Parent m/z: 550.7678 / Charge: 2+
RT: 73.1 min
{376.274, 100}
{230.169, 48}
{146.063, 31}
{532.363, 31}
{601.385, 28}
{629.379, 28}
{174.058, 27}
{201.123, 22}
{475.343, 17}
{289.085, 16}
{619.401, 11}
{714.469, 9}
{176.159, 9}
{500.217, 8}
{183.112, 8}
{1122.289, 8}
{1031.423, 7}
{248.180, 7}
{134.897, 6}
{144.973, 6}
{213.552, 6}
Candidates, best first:
1. (ac)-MDLS(ph)GVK(tmt): 90%
2. (ac)-MDIS(ph)GVK(tmt): 10%
Mass alone cannot separate the I and L versions.
Molecular formula: C41[13C]4H79N9[15N]O17PS
Theoretical neutral mass: 1099.5188 Da
Mass error: +2.1 ppm
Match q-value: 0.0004
Observed mass: 1099.521 Da
Order not fixed by the main ion series: L3-S4
Annotation under the best match: 146.063 (a1), 174.058 (b1), 230.169 (tag ion), 289.085 (b2), 376.274 (y1), 475.343 (y2), 532.363 (y3), 601.385 (y4-H3PO4), 714.469 (y5-H3PO4)

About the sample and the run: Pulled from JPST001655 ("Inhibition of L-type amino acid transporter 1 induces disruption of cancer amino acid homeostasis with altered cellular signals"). Derived from Homo sapiens. Proteolytic enzyme: trypsin. Instrument for these spectra: Q Exactive.